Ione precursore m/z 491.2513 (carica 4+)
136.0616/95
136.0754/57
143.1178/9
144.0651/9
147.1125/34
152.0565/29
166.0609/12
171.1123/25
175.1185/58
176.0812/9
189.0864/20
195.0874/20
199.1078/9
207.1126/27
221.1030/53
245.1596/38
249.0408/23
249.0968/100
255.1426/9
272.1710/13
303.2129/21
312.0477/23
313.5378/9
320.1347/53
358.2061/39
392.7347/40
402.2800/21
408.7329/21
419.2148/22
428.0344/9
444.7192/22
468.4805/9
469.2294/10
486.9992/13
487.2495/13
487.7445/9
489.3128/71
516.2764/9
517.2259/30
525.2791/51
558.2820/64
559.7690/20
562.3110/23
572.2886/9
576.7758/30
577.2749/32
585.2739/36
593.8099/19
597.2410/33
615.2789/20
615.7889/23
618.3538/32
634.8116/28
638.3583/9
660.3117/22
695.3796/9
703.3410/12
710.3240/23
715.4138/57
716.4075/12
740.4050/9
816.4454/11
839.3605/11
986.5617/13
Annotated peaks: 175.1185 [y1+ +R], 303.2129 [y2+ +K], 402.2800 [y3+ +V], 489.3128 [y4+ +S], 245.1596 [y4++], 618.3538 [y5+ +E], 715.4138 [y6+ +P], 358.2061 [y6++], 816.4454 [y7+ +T], 408.7329 [y7++], 986.5617 [y9+ +GI], 562.3110 [y10++ +H], 740.4050 [y13++ +NLE], 249.0968 [b2+ +(pyro)-QH], 320.1347 [b3+ +A], 597.2410 [b5+ +YN], 710.3240 [b6+ +L], 839.3605 [b7+ +E], 517.2259 [b9++ +HG], 152.0565 [b3-NH3++], 615.2789 [b11-H2O++], 221.1030 [a2+], 486.9992 [prec-NH3++++], 143.1178 [GI-CO internal], 171.1123 [GI internal], 195.0874 [HG internal], 199.1078 [TP internal], 136.0754 [imm Y], 487.2495 [prec-NH3++++ M+1]
Best hit: (pyro)-QHAYNLEHGITPESVKR
Posterior probability: 0.99
Mods: cyclisation to pyroglutamate on the N-terminus | Chemical formula: C86H132N26O27 | Theoretical neutral mass: 1960.9755 Da | Mass error: +0.3 ppm | Backbone bonds with an ion: 15 of 16 | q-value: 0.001 | Protein: UvrABC system protein B (uvrB, A0A0H3CCA9) | Observed mass: 1960.976 Da | Residues whose order the peaks leave open: Q1-H2

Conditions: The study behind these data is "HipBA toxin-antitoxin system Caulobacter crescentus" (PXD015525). Organism of origin: Caulobacter vibrioides NA1000. The study examines three hipBA toxin-antitoxin modules in Caulobacter crescentus and their role in antibiotic persistence and phosphorylation of aminoacyl-tRNA synthetases. These runs are an initial phosphoproteome of unstressed wild-type NA1000 in exponential growth, analysed as strong cation exchange fractions enriched for phosphopeptides. Cells lysed by pressure disruption, TCA/acetone protein precipitation, Lys-C/trypsin digestion, SCX fractionation, Fe-IMAC phosphopeptide enrichment; nano-LC C18 reversed phase, Q Exactive data-dependent MS/MS, positive mode. The sample: strain: NA1000; material: cells; genotype: wild type; time: exponential phase; medium: PYE; extract: SCX fraction, IMAC phosphopeptide enrichment. Proteolysis: trypsin. Spectra from Q Exactive, fragmentation method HCD.